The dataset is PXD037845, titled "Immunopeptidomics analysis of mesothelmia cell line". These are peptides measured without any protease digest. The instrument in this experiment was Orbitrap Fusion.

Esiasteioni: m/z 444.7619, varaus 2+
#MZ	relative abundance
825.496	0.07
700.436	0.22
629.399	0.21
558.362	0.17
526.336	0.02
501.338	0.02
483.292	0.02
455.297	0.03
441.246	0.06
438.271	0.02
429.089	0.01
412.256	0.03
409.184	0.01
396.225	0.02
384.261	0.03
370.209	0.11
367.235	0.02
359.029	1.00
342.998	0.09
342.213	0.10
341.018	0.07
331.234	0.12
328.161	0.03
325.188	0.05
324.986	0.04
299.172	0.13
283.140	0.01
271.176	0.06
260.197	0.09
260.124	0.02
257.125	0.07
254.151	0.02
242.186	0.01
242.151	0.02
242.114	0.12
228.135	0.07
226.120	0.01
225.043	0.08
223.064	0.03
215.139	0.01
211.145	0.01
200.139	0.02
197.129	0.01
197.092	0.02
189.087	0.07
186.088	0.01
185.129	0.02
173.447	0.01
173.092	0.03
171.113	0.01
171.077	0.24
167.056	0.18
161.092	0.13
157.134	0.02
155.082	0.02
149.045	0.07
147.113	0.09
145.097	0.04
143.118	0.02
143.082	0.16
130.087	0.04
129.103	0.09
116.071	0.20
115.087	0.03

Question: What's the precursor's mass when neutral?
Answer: In daltons, 887.509, from (m/z − 1.00728) × 2.

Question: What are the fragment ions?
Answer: 147.113 y1, 260.197 y2, 331.234 y3, 501.338 y5, 558.362 y6, 629.399 y7, 700.436 y8, 189.087 b2, 260.124 b3, 129.103 y1-H2O, 130.087 y1-NH3, 242.186 y2-H2O, 171.077 b2-H2O, 242.114 b3-H2O, 161.092 a2, 186.088 int AGG, 228.135 int GGI, 242.151 int GIA, 257.125 int AAGG, 299.172 int AGGI

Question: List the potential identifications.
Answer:
  STAAGGIALK, 0.99

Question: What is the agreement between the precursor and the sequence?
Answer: Error +1.8 ppm vs. calculated m/z 444.7611.

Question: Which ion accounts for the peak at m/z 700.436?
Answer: m/z 700.436 is identified as y8, representing the last 8 residues (AAGGIALK), charge 1+.

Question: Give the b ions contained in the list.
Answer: b2 and b3.